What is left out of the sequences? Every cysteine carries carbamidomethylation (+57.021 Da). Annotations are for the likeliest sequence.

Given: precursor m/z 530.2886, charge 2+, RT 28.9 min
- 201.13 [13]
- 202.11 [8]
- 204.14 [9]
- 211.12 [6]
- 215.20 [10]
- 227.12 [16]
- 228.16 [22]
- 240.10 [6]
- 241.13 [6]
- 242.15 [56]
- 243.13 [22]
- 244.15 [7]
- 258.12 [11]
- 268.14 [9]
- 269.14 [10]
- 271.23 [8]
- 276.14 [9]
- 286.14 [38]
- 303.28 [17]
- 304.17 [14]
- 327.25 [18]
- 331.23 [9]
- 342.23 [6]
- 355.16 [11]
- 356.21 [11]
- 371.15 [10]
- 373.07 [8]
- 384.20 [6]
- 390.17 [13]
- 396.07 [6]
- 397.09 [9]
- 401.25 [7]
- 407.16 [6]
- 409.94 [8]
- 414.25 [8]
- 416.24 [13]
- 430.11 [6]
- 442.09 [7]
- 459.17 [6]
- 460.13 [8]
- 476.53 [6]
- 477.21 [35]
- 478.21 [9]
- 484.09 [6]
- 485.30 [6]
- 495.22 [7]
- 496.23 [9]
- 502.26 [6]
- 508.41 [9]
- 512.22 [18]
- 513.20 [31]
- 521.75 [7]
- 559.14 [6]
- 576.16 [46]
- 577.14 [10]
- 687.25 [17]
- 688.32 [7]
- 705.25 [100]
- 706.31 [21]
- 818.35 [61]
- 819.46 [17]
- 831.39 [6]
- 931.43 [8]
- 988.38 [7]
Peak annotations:
242.15 b3
258.12 y2-H2O
276.14 y2
327.25 a4
355.16 b4
373.07 y3-NH3
390.17 y3
459.17 y4-H2O
460.13 y4-NH3
477.21 y4
478.21 y4 13C
484.09 b5
559.14 y5-NH3
576.16 y5
577.14 y5 13C
687.25 y6-H2O
705.25 y6
706.31 y6 13C
818.35 y7
819.46 y7 13C
931.43 y8
988.38 y9
Matches:
1) AGLIEVSNEK, 99%
PTMs: none | Matched intensity: 52% | Bonds covered: 8 of 9 | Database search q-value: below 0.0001 | Organism: Bacillus subtilis | Residues the ladder does not order: E9-K10

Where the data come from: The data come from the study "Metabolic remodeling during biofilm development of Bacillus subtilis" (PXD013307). Origin (species): Bacillus subtilis subsp. subtilis NCIB 3610 = ATCC 6051 = DSM 10. The sample: strain: NCIB 3610; material: pellicle biofilm cells; time: 32 h. Digestion protease: trypsin. Precursor fragmentation: HCD. Low-resolution MS/MS; allow 0.5 m/z on fragment masses.